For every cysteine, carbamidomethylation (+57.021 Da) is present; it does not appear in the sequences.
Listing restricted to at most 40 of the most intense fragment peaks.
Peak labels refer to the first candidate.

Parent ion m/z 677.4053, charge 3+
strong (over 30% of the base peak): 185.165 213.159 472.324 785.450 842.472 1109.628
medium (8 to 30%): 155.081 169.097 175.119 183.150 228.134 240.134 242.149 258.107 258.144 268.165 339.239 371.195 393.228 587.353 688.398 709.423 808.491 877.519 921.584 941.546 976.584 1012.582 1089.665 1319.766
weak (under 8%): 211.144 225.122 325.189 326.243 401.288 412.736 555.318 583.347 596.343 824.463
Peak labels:
y1	175.119
y3	401.288
y4	472.324
y5	587.353
y6	688.398
y7	785.450
y7(2+)	393.228
y8	842.472
y9	941.546
y10	1012.582
y11	1109.628
y11(2+)	555.318
y13	1319.766
b2	213.159
b3	326.243
b5	583.347
b7	808.491
b8	921.584
b10	1089.665
y8-H2O	824.463
y8-H2O(2+)	412.736
a2	185.165
GP internal	155.081
PA internal	169.097
PI-CO internal	183.150
PI internal	211.144
AVG internal	228.134
EK-H2O internal	240.134
LQ internal	242.149
QE internal	258.107
EK internal	258.144
PAV internal	268.165
PAVG internal	325.189
KPI internal	339.239
LQE internal	371.195
Candidates:
1) IVLQEKPIPAVGPTDALIR | 99%
PTMs: none | Chemical formula: C93H160N24O26 | Theoretical neutral mass: 2029.1936 Da | Bond coverage: 15 of 18 | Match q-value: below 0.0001 | Protein: Alcohol dehydrogenase, zinc-binding (adh, Q1LBH2) | Species: Cupriavidus metallidurans

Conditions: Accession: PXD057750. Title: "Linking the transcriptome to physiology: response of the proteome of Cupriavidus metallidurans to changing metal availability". Sampled organism(s): Cupriavidus metallidurans CH34. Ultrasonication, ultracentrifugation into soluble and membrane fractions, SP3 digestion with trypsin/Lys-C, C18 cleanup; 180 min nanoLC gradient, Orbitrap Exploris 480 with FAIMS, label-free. Sample conditions: medium: Tris-buffered mineral salt medium with sodium gluconate. Protease used: trypsin. The measurements used Orbitrap Exploris 480 as the mass spectrometer and HCD for fragmentation.